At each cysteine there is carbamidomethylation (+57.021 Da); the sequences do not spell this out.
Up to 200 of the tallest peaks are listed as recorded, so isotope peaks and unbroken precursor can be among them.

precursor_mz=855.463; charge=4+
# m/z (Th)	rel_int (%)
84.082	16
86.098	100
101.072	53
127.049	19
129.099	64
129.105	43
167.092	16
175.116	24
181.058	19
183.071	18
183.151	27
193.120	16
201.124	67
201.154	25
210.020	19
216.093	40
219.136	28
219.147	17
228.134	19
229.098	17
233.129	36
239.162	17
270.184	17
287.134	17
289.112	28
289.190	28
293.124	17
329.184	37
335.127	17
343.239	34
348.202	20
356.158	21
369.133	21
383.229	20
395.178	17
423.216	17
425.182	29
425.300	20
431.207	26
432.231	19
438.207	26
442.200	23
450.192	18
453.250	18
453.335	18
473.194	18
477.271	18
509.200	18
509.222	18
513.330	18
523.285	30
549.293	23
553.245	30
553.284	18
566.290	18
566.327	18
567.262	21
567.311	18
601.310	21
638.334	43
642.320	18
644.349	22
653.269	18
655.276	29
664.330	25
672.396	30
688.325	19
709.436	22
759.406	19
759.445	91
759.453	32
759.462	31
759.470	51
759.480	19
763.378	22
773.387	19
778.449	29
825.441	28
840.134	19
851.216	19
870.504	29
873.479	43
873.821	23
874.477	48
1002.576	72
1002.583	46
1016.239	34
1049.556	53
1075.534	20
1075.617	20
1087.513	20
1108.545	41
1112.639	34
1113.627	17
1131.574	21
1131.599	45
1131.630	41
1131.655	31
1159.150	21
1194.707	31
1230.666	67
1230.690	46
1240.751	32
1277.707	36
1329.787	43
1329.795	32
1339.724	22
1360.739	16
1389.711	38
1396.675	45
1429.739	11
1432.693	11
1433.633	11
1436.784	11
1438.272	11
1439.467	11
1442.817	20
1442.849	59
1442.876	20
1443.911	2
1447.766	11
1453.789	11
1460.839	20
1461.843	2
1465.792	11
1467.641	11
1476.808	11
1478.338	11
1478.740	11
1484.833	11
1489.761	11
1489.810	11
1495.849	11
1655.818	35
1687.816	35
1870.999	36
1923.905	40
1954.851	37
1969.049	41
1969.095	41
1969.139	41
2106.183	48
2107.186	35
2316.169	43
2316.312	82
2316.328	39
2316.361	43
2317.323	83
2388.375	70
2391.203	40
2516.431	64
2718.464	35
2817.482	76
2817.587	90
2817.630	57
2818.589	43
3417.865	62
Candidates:
1) GSQTGGIVTTEAPIHVSNVQLVVEKDGNKVVSR (prob. 0.90)
Modifications: none; Formula: C146H248N44O50; Monoisotopic mass: 3417.8216 Da; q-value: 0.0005; Protein match: Large ribosomal subunit protein uL24 (rplX, A0ABM9GSX6); Location: 53-85; Organism: Streptomyces globisporus; Residues whose order the peaks leave open: G1-Q3, T4-T9, T10-E11, P13-V16, S17-Q20, L21-V22, G27-S32
Explained peaks: 84.082 is imm(K-17) | 86.098 is imm(L/I) | 101.072 is imm(Q) | 127.049 is b2-18 | 175.116 is y1 | 356.158 is b4-18 | 759.445 is y7 | 851.216 is p-17^4 | 873.479 is y24^3 | 873.821 is y24^3 isotope | 874.477 is y8 | 1002.576 is y9 | 1049.556 is y30^3 | 1131.599 is y10 | 1159.150 is y21^2 | 1230.690 is y11 | 1432.693 is b15-17 | 1442.817 is y13 | 1870.999 is y17 | 2388.375 is y22

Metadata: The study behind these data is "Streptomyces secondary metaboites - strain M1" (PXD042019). The sample derives from Streptomyces globisporus. Experimental condition: strain: M1 (rhizosphere isolate); material: mycelium (intracellular proteins); time: 3 days; extract: tryptic/Lys-C peptides of TCA-precipitated protein. Proteins were proteolysed with trypsin. The instrument was TripleTOF 5600.